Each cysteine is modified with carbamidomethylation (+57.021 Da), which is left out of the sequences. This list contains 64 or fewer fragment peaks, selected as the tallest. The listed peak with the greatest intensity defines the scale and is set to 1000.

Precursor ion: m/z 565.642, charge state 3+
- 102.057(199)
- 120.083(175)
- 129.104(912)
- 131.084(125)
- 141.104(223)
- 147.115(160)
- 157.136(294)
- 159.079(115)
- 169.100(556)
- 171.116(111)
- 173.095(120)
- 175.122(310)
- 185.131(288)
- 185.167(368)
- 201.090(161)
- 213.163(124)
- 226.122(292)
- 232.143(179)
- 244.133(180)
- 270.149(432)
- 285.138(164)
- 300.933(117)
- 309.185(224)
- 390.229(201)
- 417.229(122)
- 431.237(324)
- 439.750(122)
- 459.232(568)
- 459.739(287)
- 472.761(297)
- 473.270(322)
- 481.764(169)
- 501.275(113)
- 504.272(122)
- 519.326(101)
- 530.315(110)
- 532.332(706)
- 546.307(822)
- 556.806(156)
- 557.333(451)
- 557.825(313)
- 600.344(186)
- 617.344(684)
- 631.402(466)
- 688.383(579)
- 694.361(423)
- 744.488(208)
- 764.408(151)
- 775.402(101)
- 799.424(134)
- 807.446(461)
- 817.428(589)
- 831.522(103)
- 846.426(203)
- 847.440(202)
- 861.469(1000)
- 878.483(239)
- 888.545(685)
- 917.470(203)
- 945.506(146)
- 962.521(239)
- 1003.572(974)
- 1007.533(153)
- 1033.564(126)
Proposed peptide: VTHIENLAEAASNIGR (99%)
PTMs: none
Cleavages seen: 8 of 15
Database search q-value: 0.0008
Protein match: Multidrug ABC transporter ATP-binding protein (CKN69_07215, A0A7Z8D0L5)
Organism: Carnobacterium divergens
Measured neutral mass: 1693.904 Da
Order taken from the database: V1-N6, S12-I14
Ion assignments: 102.057 imm(E), 175.122 y1, 232.143 y2, 431.237 b8-NH3^2, 439.750 b8^2, 501.275 y10^2, 504.272 b9^2, 546.307 y5, 617.344 y6, 688.383 y7, 694.361 b6, 799.424 y8-H2O, 807.446 b7, 817.428 y8, 878.483 b8, 1007.533 b9

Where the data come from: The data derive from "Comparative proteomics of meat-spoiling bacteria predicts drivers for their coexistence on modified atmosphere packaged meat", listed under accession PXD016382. Recorded for this sample: material: bacterial cells; medium: meat simulation medium; time: exponential growth phase. The peptides result from digestion with trypsin. Instrument used: Q Exactive HF-X. Fragmentation used: HCD.